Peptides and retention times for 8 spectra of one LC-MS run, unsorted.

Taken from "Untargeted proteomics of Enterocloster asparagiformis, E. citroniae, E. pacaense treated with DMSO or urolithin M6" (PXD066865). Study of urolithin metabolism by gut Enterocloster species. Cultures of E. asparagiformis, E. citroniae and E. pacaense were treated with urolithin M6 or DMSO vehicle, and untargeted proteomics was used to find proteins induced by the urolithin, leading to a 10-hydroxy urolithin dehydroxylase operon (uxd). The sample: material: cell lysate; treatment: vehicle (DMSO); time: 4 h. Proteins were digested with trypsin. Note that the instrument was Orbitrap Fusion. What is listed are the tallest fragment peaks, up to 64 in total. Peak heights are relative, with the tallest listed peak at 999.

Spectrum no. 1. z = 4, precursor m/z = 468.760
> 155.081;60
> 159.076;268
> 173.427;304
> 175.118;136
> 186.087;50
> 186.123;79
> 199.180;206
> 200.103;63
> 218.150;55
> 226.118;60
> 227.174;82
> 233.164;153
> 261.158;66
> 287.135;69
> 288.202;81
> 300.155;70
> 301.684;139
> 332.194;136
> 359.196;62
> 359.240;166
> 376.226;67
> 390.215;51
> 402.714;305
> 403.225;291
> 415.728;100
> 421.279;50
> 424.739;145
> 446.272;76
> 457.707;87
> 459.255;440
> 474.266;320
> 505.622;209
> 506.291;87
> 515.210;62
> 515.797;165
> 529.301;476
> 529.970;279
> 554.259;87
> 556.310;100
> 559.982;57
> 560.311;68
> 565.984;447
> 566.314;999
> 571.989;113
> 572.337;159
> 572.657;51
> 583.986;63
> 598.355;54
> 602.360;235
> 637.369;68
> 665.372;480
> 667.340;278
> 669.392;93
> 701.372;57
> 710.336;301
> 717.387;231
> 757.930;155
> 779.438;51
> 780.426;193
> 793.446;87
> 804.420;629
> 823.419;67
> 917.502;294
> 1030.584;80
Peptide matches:
  SAQAGKGELLLSDKDLAR: 99%
Fragment matches:
159.076  b2
175.118  y1
186.123  int GK
199.180  int LL-CO
200.103  int AQ
227.174  int LL
287.135  b3
300.155  int GEL
301.684  y5++
359.196  y6++
359.240  y3
402.714  y7++
459.255  y8++
474.266  y4
505.622  y14+++
515.797  y9++
529.301  y15+++
571.989  y16+++
572.337  y10++
602.360  y5
665.372  y12++
717.387  y6
757.930  y14++
793.446  y15++
804.420  y7
917.502  y8
1030.584  y9
Elution time: 68.5 minutes

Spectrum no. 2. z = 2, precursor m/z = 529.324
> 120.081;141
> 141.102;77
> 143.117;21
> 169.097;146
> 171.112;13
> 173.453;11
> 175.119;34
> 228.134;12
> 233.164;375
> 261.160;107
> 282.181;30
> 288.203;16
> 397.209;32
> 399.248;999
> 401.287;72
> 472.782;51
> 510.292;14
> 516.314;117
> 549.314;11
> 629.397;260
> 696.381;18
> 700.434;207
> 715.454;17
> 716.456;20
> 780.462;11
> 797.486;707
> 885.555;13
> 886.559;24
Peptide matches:
  IFPAIDILR: 99%
Fragment matches:
120.081  imm F
141.102  int PA-CO
169.097  int PA
175.119  y1
233.164  a2
261.160  b2
282.181  int PAI
288.203  y2
397.209  int PAID
399.248  y7++
401.287  y3
472.782  y8++
510.292  int PAIDI
516.314  y4
629.397  y5
700.434  y6
780.462  y7-NH3
797.486  y7
Elution time: 123.4 minutes

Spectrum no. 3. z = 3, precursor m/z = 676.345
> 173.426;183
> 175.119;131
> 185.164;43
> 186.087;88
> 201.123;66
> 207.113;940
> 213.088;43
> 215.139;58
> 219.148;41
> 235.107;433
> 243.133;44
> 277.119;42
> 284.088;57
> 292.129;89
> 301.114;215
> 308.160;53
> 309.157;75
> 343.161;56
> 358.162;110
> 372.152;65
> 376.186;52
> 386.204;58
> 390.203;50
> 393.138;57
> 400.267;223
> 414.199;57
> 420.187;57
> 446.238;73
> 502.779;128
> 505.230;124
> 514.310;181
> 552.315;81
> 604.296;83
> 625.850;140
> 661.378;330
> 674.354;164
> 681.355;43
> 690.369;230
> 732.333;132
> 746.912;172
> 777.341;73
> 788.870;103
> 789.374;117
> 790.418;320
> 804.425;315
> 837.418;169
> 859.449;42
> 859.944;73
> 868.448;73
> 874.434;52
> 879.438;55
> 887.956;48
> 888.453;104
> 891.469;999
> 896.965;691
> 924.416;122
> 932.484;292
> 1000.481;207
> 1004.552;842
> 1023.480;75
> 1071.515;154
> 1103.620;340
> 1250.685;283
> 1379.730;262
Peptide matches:
  YAGQDIEFVITEFNPKR: 99%
Fragment matches:
175.119  y1
186.087  int GQ
207.113  a2
215.139  int IT
235.107  b2
243.133  int IE
277.119  int EF
292.129  b3
301.114  int GQD
358.162  int DIE
372.152  int AGQD
376.186  int EFV
390.203  int IEF
400.267  y3
414.199  int GQDI
420.187  b4
446.238  y7++
502.779  y8++
505.230  int DIEF
514.310  y4
552.315  y9++
625.850  y10++
661.378  y5
690.369  y11++
746.912  y12++
777.341  b7
790.418  y6
804.425  y13++
859.449  y14-H2O++
859.944  y14-NH3++
868.448  y14++
874.434  y7-NH3
887.956  y15-H2O++
888.453  y15-NH3++
891.469  y7
896.965  y15++
924.416  b8
932.484  y16++
1004.552  y8
1023.480  b9
1103.620  y9
1250.685  y10
1379.730  y11
Elution time: 124.1 minutes

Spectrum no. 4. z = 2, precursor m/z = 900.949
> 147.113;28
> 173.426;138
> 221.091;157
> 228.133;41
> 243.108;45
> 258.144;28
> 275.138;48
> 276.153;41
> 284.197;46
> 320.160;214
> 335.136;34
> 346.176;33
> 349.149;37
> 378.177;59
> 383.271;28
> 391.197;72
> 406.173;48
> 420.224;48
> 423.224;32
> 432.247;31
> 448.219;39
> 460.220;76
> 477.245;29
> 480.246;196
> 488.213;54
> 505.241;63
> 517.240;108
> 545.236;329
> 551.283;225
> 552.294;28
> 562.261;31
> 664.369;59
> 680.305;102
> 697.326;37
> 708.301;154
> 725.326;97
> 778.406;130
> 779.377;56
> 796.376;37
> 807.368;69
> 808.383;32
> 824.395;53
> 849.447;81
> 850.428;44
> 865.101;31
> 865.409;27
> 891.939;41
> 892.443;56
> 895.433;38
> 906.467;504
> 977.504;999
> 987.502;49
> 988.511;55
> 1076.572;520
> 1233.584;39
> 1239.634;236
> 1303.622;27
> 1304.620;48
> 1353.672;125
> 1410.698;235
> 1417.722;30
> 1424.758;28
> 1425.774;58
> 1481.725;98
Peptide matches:
  YGVAGNYVAGANIAGFEK: 99%
Fragment matches:
147.113  y1
221.091  b2
228.133  int NI
243.108  int AGN
258.144  y2-H2O
276.153  y2
320.160  b3
335.136  int GNY
391.197  b4
406.173  int AGNY
420.224  a5
423.224  y3
448.219  b5
480.246  y4
545.236  b6-NH3
551.283  y5
562.261  b6
664.369  y6
697.326  a7
708.301  b7-NH3
725.326  b7
778.406  y7
807.368  b8-NH3
824.395  b8
849.447  y8
891.939  precursor-H2O++
892.443  precursor-NH3++
895.433  b9
906.467  y9
977.504  y10
1076.572  y11
1233.584  b13-NH3
1239.634  y12
1304.620  b14-NH3
1353.672  y13
1410.698  y14
1481.725  y15
Elution time: 102.9 minutes

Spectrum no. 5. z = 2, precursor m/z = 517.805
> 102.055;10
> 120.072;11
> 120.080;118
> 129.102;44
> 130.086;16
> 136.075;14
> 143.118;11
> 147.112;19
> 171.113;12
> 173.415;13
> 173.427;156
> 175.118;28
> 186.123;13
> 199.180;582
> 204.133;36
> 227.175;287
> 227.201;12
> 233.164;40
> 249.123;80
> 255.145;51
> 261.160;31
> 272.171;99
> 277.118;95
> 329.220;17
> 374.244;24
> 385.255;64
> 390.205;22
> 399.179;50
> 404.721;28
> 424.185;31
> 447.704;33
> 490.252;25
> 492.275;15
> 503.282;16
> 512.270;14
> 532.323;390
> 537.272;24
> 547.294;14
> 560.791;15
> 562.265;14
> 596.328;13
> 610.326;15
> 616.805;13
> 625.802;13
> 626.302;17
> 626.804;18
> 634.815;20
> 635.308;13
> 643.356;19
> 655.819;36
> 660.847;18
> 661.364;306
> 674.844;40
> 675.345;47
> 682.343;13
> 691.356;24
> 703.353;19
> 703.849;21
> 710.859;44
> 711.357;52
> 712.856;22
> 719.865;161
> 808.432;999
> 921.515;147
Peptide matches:
  ILFEFLPR: 99%
Fragment matches:
102.055  imm E
120.080  imm F
175.118  y1
199.180  a2
227.175  b2
233.164  int LF-CO
249.123  int FE-CO
255.145  y2-NH3
261.160  int LF
272.171  y2
277.118  int FE
374.244  b3
385.255  y3
390.205  int LFE
404.721  y6++
424.185  int FEF
503.282  b4
532.323  y4
537.272  int LFEF
643.356  y5-H2O
661.364  y5
808.432  y6
921.515  y7
Elution time: 126.5 minutes

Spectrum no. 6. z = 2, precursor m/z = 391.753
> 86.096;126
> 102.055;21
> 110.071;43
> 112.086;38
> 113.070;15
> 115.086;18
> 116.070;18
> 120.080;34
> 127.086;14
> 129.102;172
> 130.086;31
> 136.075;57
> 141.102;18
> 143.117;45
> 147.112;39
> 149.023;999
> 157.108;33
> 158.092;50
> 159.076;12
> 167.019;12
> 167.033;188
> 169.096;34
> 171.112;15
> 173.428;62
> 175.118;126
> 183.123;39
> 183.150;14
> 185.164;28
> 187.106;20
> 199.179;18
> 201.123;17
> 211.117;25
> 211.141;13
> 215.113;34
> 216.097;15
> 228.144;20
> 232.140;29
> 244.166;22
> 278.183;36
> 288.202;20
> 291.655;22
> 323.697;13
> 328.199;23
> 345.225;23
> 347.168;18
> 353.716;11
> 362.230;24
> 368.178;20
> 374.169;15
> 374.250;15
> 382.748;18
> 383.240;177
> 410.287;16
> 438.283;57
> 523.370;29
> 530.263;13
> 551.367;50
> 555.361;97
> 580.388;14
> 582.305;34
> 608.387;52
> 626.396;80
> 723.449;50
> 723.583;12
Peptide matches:
  RAPILGR: 98%
Fragment matches:
86.096  imm L/I
112.086  imm R-NH3
157.108  y1-H2O
158.092  y1-NH3
175.118  y1
211.117  b2-NH3
215.113  y2-NH3
228.144  b2
232.140  y2
278.183  y5++
328.199  y3-NH3
345.225  y3
382.748  precursor-H2O++
383.240  precursor-NH3++
410.287  a4
438.283  b4
523.370  a5
551.367  b5
555.361  y5
580.388  a6
608.387  b6
626.396  y6
Elution time: 38.1 minutes

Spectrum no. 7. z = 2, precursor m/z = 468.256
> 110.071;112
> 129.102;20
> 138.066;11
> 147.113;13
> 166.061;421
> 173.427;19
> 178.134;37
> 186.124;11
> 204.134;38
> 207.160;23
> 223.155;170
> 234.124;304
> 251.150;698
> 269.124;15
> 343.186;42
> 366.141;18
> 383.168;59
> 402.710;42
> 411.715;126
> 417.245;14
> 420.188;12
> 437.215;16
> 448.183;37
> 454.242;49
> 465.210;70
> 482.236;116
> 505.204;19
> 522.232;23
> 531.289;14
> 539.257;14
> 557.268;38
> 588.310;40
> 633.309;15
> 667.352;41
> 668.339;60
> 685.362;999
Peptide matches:
  IHPGNNVGK: 99%
Fragment matches:
110.071  imm H
129.102  y1-H2O
147.113  y1
186.124  y2-H2O
204.134  y2
223.155  a2
251.150  b2
269.124  int PGN
343.186  y7++
383.168  int PGNN
411.715  y8++
417.245  y4
482.236  int PGNNV
531.289  y5
539.257  int PGNNVG
588.310  y6
633.309  b6
668.339  y7-NH3
685.362  y7
Elution time: 21.5 minutes

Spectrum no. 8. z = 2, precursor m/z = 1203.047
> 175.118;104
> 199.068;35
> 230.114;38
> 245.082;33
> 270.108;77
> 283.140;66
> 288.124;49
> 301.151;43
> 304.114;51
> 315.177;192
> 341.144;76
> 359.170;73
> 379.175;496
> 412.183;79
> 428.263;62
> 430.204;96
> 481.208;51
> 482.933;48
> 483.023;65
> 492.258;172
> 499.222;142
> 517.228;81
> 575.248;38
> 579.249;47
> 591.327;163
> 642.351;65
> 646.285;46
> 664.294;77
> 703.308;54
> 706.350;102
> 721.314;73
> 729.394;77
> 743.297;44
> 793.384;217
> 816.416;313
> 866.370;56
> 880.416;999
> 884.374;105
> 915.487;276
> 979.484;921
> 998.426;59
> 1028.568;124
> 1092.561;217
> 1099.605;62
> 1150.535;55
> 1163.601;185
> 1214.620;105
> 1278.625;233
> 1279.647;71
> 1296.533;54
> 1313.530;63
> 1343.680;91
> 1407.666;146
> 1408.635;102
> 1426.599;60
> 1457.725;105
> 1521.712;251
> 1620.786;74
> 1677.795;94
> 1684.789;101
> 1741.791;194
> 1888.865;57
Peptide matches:
  AAASESFGYNEDAIVSSDVIGM(ox)R: 99%
Fragment matches:
175.118  y1
230.114  int AAS
283.140  b4-H2O
301.151  b4
304.114  int SES
315.177  y3-CH4SO
379.175  y3
412.183  b5-H2O
428.263  y4-CH4SO
492.258  y4
499.222  b6-H2O
517.228  b6
591.327  y5
642.351  y6-CH4SO
646.285  b7-H2O
664.294  b7
703.308  b8-H2O
706.350  y6
721.314  b8
793.384  y7
816.416  y8-CH4SO
866.370  b9-H2O
880.416  y8
884.374  b9
915.487  y9-CH4SO
979.484  y9
998.426  b10
1028.568  y10-CH4SO
1092.561  y10
1099.605  y11-CH4SO
1163.601  y11
1278.625  y12
1313.530  b13
1343.680  y13-CH4SO
1407.666  y13
1426.599  b14
1457.725  y14-CH4SO
1521.712  y14
1620.786  y15-CH4SO
1677.795  y16-CH4SO
1684.789  y15
1741.791  y16
1888.865  y17
Elution time: 108.8 minutes